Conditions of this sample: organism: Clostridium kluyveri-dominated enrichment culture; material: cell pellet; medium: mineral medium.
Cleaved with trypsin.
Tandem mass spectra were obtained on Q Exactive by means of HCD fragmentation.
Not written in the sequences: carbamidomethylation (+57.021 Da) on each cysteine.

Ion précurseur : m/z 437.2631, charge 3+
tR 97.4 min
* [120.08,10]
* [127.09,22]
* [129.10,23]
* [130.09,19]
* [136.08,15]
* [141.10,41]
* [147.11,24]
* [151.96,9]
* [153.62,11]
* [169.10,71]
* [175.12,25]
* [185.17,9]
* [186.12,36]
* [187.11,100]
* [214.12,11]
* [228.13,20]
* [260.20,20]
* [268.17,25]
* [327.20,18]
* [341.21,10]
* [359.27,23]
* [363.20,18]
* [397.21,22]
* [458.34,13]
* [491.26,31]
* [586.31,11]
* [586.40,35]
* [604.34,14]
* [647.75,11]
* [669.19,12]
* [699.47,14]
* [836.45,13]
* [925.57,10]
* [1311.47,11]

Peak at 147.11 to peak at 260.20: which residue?
The peaks are 113.09 apart, matching leucine or isoleucine (L/I) with residue mass 113.08.

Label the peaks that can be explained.
129.10 y1-H2O
130.09 y1-NH3
147.11 y1
187.11 a2
228.13 int GAV
260.20 y2
268.17 int VPA
327.20 int GAVV
359.27 y3
397.21 int PAVE
458.34 y4
586.40 y6
699.47 y7

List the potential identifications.
  DVPAVELGAVVIK - secure

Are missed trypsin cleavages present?
No site was missed.

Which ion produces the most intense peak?
Assignment for m/z 187.11: a2, i.e. the first 2 residues (DV), charge 1+, minus CO.

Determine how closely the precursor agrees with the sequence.
The calculated m/z is 437.2624, so the error is +1.7 ppm.